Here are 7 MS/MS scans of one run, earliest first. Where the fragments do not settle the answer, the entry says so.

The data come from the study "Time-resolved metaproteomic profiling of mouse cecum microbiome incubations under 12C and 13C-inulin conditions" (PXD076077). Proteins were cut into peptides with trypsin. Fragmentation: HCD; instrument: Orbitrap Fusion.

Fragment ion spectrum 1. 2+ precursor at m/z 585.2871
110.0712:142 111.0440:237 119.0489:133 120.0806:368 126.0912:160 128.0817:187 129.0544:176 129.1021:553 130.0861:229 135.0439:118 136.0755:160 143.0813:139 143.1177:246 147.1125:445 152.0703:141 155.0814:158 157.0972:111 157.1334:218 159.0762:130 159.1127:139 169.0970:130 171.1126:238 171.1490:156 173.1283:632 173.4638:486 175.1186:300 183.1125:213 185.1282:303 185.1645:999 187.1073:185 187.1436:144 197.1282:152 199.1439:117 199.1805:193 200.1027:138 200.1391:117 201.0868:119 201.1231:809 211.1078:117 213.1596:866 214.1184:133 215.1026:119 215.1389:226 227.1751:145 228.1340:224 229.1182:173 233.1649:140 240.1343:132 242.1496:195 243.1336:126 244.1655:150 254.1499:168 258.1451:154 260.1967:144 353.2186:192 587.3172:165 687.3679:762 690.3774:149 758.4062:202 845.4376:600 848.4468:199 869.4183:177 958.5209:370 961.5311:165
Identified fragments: -
ID: no confident match
Measured neutral mass: 1168.560 Da

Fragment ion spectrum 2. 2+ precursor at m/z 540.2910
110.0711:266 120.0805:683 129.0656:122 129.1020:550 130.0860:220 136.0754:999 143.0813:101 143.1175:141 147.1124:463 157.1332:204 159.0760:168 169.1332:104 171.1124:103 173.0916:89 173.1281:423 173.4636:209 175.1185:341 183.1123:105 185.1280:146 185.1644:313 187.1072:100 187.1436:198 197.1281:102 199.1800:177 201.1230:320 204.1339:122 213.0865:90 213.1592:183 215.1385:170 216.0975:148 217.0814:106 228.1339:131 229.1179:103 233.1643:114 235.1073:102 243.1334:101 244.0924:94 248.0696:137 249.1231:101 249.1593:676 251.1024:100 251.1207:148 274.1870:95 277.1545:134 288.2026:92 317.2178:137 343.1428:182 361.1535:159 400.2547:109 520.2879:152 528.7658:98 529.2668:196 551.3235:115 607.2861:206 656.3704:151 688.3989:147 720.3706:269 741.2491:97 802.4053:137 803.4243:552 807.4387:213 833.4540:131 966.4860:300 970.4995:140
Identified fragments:
m/z 129.1020: y1-H2O
m/z 130.0860: y1-NH3
m/z 136.0754: imm Y
m/z 147.1124: y1
m/z 249.1593: a2
m/z 277.1545: b2
m/z 317.2178: y3
m/z 688.3989: y7
m/z 803.4243: y8
m/z 966.4860: y9
ID: IYDNGTVGLK (prob. 85%)
Theoretical neutral mass: 1078.5659 Da | Mass error: +1.5 ppm | Measured neutral mass: 1078.567 Da
Further peaks fit a co-eluting peptide: C[+57.0215]SIIEVM[+15.9949]GR/2 at m/z 540.76, with y1 175.1185, b2 248.0696, b3 361.1535, y5 607.2861, y6 720.3706, y7 833.4540

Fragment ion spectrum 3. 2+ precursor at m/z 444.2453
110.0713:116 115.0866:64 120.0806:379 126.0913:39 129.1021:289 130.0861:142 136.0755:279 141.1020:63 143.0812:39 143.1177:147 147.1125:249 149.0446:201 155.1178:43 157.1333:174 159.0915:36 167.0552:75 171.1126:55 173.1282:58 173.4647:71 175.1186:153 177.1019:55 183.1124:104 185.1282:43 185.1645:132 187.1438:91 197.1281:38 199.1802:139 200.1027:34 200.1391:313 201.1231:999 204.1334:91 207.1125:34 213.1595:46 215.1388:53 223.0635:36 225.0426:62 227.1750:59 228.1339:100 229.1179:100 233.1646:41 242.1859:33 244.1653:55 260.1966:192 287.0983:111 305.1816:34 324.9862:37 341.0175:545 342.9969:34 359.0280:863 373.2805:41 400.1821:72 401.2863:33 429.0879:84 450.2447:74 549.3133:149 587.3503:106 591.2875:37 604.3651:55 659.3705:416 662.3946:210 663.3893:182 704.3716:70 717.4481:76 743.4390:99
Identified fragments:
m/z 129.1021: y1-H2O
m/z 130.0861: y1-NH3
m/z 147.1125: y1
m/z 201.1231: a2
m/z 229.1179: b2
m/z 242.1859: y2-H2O
m/z 260.1966: y2
m/z 287.0983: internal GND
m/z 373.2805: y3
m/z 400.1821: b4
m/z 659.3705: y6
ID: DLGNDLLK (prob. 75%)
Measured neutral mass: 886.476 Da

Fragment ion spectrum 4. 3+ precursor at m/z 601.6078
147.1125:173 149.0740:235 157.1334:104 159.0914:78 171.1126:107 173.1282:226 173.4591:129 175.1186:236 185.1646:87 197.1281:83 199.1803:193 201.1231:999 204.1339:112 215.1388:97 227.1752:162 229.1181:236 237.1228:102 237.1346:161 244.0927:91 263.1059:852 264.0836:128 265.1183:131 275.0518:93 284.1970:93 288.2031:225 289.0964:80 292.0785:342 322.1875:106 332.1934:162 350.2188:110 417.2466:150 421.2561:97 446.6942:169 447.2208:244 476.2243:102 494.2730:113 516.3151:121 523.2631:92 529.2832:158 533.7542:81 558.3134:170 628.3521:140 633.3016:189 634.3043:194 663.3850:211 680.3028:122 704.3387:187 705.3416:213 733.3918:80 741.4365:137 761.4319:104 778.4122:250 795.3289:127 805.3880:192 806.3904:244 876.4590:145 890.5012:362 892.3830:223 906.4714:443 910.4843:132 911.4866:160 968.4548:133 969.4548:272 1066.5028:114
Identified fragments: -
ID: unassigned
Measured neutral mass: 1801.802 Da

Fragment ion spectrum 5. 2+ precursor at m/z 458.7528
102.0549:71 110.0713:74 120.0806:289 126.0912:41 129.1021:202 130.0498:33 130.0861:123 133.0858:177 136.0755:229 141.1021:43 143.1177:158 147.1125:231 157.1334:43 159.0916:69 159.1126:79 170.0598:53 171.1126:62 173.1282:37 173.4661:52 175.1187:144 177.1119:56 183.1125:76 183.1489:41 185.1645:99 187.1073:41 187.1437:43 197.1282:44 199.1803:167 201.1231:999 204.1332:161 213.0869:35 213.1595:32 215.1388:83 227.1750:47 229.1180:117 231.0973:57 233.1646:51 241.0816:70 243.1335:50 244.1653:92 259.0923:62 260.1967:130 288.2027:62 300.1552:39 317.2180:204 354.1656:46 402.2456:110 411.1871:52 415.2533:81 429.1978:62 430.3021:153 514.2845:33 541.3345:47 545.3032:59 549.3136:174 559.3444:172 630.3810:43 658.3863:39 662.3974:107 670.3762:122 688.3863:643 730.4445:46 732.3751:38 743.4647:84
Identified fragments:
m/z 102.0549: imm E
m/z 129.1021: y1-H2O
m/z 130.0861: y1-NH3
m/z 143.1177: internal LG-CO
m/z 147.1125: y1
m/z 171.1126: internal LG
m/z 201.1231: a2
m/z 215.1388: internal LE-CO
m/z 229.1180: b2
m/z 231.0973: internal EE-CO
m/z 241.0816: internal EE-H2O
m/z 243.1335: internal LE
m/z 259.0923: internal EE
m/z 260.1967: y2
m/z 300.1552: internal ELG
m/z 317.2180: y3
m/z 429.1978: internal EELG
m/z 430.3021: y4
m/z 541.3345: y5-H2O
m/z 559.3444: y5
m/z 670.3762: y6-H2O
m/z 688.3863: y6
ID: DLEELGLK (prob. 95%)
Theoretical neutral mass: 915.4913 Da | Mass error: -0.3 ppm | Measured neutral mass: 915.491 Da

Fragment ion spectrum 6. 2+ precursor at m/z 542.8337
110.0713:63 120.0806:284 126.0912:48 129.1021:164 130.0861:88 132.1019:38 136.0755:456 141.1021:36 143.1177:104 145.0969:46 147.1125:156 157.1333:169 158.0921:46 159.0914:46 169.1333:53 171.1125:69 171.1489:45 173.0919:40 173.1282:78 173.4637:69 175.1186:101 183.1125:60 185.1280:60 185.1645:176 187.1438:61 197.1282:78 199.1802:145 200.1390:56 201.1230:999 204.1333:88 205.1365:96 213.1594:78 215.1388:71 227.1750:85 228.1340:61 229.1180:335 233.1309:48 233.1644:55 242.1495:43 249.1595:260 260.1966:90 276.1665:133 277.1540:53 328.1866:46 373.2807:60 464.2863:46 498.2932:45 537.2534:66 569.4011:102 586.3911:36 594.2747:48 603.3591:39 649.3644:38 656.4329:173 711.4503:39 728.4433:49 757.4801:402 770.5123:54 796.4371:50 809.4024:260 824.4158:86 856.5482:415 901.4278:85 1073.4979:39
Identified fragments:
m/z 129.1021: y1-H2O
m/z 130.0861: y1-NH3
m/z 147.1125: y1
m/z 201.1230: a2
m/z 229.1180: b2
m/z 260.1966: y2
m/z 328.1866: b3
m/z 373.2807: y3
m/z 569.4011: y5
m/z 656.4329: y6
m/z 757.4801: y7
m/z 856.5482: y8
ID: DIVTSPVILK (prob. 95%)
Theoretical neutral mass: 1083.6540 Da | Mass error: -1.0 ppm | Measured neutral mass: 1083.653 Da

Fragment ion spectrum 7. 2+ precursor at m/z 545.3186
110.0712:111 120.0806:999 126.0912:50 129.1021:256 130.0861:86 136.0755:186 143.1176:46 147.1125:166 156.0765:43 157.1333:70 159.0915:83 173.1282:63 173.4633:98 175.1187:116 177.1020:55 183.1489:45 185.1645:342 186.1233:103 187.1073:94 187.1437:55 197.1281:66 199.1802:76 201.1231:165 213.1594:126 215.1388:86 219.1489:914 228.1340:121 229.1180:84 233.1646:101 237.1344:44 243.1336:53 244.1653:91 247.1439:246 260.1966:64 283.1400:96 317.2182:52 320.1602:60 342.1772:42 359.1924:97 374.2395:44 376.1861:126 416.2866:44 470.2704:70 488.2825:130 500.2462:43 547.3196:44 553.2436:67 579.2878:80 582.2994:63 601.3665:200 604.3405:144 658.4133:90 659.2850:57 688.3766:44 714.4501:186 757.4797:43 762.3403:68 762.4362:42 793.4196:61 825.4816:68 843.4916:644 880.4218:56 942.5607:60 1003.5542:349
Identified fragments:
m/z 120.0806: imm F
m/z 129.1021: y1-H2O
m/z 130.0861: y1-NH3
m/z 147.1125: y1
m/z 342.1772: internal NLN
m/z 374.2395: y3
m/z 376.1861: b3
m/z 470.2704: y4-H2O
m/z 488.2825: y4
m/z 601.3665: y5
m/z 714.4501: y6
m/z 942.5607: y8
ID: FDIIINLNK (prob. 95%)
Theoretical neutral mass: 1088.6230 Da | Mass error: -0.3 ppm | Measured neutral mass: 1088.623 Da